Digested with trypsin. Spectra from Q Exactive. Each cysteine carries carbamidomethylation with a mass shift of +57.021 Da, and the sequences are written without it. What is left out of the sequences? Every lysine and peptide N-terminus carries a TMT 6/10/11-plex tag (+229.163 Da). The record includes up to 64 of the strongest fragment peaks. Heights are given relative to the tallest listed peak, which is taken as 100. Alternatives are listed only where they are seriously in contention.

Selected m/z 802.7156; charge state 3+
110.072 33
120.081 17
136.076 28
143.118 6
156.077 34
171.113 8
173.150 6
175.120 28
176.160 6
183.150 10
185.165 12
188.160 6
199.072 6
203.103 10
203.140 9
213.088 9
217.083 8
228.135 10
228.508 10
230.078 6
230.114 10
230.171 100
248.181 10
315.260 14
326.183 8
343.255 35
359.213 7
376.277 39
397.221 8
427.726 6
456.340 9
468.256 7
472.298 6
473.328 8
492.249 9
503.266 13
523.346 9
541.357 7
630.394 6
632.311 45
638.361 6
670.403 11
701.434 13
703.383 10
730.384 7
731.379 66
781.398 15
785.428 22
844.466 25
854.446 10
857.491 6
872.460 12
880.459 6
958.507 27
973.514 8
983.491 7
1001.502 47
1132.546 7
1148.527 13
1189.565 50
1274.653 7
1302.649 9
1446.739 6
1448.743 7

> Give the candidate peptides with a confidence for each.
1. SADEVINMANDSEYGLAAGIH, 0.99

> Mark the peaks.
{"H immonium": 110.072, "Y immonium": 136.076, "y1": 156.077, "intact tag": 230.171, "y3": 326.183, "y4": 397.221, "y5": 468.256, "b3": 503.266, "b4": 632.311, "y7": 638.361, "a5": 703.383, "b5": 731.379, "b6": 844.466, "b7": 958.507}

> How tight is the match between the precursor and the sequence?
The m/z should be 802.7197 in theory, so the error is -5.1 ppm.